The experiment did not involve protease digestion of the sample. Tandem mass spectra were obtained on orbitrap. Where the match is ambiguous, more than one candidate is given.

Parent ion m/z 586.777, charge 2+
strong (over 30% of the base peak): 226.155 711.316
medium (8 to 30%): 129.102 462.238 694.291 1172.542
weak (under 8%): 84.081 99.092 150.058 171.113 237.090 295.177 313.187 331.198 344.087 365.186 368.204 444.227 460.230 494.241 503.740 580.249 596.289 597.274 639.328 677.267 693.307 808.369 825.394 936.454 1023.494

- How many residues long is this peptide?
  It has 10 residues.

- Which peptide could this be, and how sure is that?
  1) NPRNNDPKSM - firm

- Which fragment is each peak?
  84.08,Imm-K-NH3
150.06,y1
226.16,int(PK)
237.09,y2
295.18,int(PKS-H2O)
313.19,int(PKS)
365.19,y3
368.20,b3
444.23,y4-H2O
462.24,y4
503.74,b9-NH3^2
596.29,b5
597.27,int(PRNND)
693.31,b6-H2O
694.29,b6-NH3
711.32,b6
808.37,b7
936.45,b8
1023.49,b9
1172.54,prec

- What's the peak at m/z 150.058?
  m/z 150.058 is due to y1, that is, the last residue (M), charge 1+.

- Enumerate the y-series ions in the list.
  y1, y2, y3 and y4.

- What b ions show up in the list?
  b3, b5, b6, b7, b8 and b9.

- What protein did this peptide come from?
  Gamma-interferon-inducible protein 16 (IFI16, Q16666), residues 393 to 402.